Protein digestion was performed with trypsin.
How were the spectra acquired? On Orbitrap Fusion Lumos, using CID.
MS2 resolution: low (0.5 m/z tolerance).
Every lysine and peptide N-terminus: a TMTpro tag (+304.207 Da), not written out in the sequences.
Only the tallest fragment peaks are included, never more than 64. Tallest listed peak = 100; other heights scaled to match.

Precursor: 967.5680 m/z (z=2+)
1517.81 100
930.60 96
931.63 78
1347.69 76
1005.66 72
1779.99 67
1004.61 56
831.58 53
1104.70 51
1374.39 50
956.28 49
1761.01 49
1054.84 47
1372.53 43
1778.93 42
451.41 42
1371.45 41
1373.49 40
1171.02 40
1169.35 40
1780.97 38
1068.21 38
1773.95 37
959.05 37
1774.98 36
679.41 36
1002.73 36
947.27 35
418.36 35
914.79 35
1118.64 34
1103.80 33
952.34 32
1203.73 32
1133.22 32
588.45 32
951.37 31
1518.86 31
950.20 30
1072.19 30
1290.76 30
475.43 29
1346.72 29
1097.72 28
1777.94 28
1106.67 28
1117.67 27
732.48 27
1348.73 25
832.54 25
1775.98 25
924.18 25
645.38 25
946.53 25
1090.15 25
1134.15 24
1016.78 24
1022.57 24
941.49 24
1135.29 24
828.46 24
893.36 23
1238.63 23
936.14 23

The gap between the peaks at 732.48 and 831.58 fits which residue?
Subtraction gives 99.10, which matches the residue mass of valine (V) (99.07).

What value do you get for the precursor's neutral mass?
It is 1933.121 Da, since (m/z − 1.00728) × 2 gives that value.

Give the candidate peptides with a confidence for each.
LGLGSVVPVEYLLDR
Confidence: high
Other contenders: n/a

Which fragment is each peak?
* 418.36 = b(1)
* 475.43 = b(2)
* 588.45 = b(3)
* 645.38 = b(4)
* 679.41 = y(5)
* 732.48 = b(5)
* 831.58 = b(6)
* 832.54 = b(6) iso1
* 930.60 = b(7)
* 1004.61 = y(8)
* 1103.80 = y(9)
* 1346.72 = y(12)

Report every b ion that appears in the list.
b1, b2, b3, b4, b5, b6 and b7.

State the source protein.
Lysine-specific demethylase 3B (KDM3B, Q7LBC6), residues 129 to 143.

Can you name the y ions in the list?
y5, y8, y9 and y12.

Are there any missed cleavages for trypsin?
Count: 0.